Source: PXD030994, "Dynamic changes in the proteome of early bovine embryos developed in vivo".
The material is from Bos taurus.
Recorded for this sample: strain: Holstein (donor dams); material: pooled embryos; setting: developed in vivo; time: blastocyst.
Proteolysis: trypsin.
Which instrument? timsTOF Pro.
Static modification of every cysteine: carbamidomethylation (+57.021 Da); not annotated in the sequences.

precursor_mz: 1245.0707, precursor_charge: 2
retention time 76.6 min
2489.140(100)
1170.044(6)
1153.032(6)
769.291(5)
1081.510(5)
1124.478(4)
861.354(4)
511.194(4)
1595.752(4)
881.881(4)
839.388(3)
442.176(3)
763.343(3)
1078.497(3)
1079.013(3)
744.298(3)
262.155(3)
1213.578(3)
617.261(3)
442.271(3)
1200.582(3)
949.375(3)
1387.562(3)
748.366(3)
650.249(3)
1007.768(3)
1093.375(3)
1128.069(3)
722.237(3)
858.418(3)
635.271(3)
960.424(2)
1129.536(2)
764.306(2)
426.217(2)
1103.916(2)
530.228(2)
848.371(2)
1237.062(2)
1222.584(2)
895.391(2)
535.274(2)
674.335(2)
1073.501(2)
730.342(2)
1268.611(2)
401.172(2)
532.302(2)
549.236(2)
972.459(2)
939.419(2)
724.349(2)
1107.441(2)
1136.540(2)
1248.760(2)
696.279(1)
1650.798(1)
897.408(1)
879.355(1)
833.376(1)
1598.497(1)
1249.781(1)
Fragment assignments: 262.155 = y2, 724.349 = y6, 839.388 = y7, 1081.510 = y9, 401.172 = b4, 635.271 = b6, 748.366 = b7, 895.391 = b8, 1650.798 = b15, 530.228 = b5-H2O, 617.261 = b6-H2O, 730.342 = b7-H2O, 2489.140 = precursor
Top candidate: ANTNFSIM(+15.99)PTESVEIDDALYSR
Confidence in the match: very likely
Mods: oxidation on M8 | Formula: C106H165N27O40S | Error: -6.4 ppm | Bond coverage: 8 of 21 | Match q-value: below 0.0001 | Protein match: Ubiquitin-like modifier-activating enzyme 6 (UBA6, A4FV03) | Position in protein: 25-46 | Species: Bos taurus